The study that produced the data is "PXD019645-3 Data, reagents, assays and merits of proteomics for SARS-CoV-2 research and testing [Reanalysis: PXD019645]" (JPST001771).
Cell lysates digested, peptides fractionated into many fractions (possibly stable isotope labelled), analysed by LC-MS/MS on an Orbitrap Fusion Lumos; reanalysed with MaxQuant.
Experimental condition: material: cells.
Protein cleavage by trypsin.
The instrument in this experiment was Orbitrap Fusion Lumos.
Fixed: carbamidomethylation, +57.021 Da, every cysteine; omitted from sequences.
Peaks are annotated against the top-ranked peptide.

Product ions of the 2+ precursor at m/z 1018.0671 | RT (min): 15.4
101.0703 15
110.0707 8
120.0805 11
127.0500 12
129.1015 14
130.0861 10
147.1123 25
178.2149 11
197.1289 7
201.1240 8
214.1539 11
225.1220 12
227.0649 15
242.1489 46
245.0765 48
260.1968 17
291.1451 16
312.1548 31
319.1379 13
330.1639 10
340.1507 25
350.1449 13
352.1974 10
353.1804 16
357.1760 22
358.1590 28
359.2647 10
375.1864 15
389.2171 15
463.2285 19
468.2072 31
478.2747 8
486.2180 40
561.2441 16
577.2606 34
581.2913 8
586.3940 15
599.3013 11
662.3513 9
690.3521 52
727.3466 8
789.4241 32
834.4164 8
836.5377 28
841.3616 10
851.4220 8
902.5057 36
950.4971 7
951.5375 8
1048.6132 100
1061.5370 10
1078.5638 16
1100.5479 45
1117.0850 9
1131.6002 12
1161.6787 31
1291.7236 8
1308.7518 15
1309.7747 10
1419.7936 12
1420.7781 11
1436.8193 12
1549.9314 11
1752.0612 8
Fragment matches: y1 at 147.1123; y2 at 260.1968; y3 at 359.2647; y5 at 586.3940; y7 at 836.5377; y9 at 1048.6132; y11 at 1308.7518; y12 at 1436.8193; b2 at 245.0765; b3 at 358.1590; b4 at 486.2180; b5 at 599.3013; y1-H2O at 129.1015; y1-NH3 at 130.0861; y11-NH3 at 1291.7236; y12-NH3 at 1419.7936; b2-H2O at 227.0649; b3-H2O at 340.1507; b4-H2O at 468.2072; b5-H2O at 581.2913; a3 at 330.1639; int(IQ-CO) at 214.1539; int(IQ) at 242.1489; int(PDH) at 350.1449; int(DIQ) at 357.1760; int(IQF) at 389.2171; int(LPDH) at 463.2285; int(HINI) at 478.2747; int(PDHINI) at 690.3521; imm. Q at 101.0703; imm. H at 110.0707; imm. F at 120.0805
Sequences that fit:
1. EDIQIQFLPDHINIVLK: 0.99
Mass error: +2.3 ppm